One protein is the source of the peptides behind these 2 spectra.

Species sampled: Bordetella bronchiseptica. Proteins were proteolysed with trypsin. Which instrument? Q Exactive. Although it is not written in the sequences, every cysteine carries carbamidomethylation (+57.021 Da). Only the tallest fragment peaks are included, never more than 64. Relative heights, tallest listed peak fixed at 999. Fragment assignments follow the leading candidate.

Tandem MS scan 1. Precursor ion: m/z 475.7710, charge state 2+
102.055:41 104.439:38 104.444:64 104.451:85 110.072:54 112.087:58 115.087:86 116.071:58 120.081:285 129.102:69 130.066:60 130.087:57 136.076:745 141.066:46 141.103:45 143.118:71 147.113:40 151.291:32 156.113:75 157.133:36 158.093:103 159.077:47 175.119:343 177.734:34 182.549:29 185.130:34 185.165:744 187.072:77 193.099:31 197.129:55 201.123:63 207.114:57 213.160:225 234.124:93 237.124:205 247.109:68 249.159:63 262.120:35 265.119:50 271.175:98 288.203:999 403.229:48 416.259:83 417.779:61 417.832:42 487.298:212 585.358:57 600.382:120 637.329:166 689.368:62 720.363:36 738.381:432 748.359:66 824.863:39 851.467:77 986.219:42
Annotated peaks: 175.119 is y1, 288.203 is y2, 403.229 is y3, 637.329 is y5, 738.381 is y6, 851.467 is y7, 213.160 is b2, 158.093 is y1-NH3, 271.175 is y2-NH3, 720.363 is y6-H2O, 185.165 is a2, 159.077 is int AD-CO, 187.072 is int AD, 237.124 is int TY-CO, 247.109 is int TY-H2O, 265.119 is int TY, 112.087 is immonium R-NH3, 136.076 is immonium Y
Peptide: VLTYADLR, almost certain

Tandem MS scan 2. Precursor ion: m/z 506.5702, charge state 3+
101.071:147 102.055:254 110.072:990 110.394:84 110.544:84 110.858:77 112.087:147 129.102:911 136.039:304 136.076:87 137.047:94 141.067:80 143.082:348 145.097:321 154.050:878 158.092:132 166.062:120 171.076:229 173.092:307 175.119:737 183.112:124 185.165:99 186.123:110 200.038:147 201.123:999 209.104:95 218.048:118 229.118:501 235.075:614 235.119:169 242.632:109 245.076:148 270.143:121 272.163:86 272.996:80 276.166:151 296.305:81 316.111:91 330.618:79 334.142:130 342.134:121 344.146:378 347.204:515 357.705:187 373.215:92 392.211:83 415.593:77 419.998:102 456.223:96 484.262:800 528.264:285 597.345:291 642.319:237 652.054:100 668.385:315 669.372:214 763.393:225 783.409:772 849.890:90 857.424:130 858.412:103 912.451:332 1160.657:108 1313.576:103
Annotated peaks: 175.119 is y1, 276.166 is y2, 373.215 is y3, 357.705 is y6++, 528.264 is y9++, 642.319 is y11++, 235.075 is b2, 334.142 is b3, 158.092 is y1-NH3, 171.076 is b2-CH4SO, 270.143 is b3-CH4SO, 102.055 is immonium E, 112.087 is immonium R-NH3
Peptide: SM[Oxidation]VEPEDNRAPTR, almost certain

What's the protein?
Copper resistance protein A (copA, A0ABR4RLY0).

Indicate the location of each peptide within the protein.
VLTYADLR (451-458), SMVEPEDNRAPTR (459-471).

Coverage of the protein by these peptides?
21 of 585 residues (4%).